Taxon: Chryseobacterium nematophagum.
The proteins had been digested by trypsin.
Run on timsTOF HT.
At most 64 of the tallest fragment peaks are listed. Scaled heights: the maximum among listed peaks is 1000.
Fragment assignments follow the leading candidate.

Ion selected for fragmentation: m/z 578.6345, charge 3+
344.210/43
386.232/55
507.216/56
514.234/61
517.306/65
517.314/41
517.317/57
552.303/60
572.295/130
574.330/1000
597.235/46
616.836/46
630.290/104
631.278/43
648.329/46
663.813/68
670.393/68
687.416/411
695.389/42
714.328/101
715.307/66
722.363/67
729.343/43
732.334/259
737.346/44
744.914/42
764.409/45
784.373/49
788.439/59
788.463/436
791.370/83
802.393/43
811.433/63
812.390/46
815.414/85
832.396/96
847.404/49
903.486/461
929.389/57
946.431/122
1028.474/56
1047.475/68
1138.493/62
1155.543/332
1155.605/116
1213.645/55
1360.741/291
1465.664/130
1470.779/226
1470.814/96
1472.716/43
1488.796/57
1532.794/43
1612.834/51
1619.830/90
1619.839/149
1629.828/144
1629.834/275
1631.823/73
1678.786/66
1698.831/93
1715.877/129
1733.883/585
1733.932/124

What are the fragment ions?
517.306 y4, 574.330 y5, 687.416 y6, 344.210 y6^2, 788.463 y7, 903.486 y8, 552.303 y10^2, 616.836 y11^2, 1360.741 y12, 1488.796 y13, 744.914 y13^2, 1619.839 y14, 631.278 b5, 732.334 b6, 946.431 b8, 1047.475 b9, 386.232 y3-NH3, 670.393 y6-NH3, 1470.779 y13-H2O, 714.328 b6-H2O, 715.307 b6-NH3, 929.389 b8-NH3, 1733.883 parent

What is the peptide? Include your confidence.
NMQKETVDTLGNQKK - near certain, 99%

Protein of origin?
MBL fold metallo-hydrolase (D1632_01375, A0A3M7LD35), residues 191 to 205.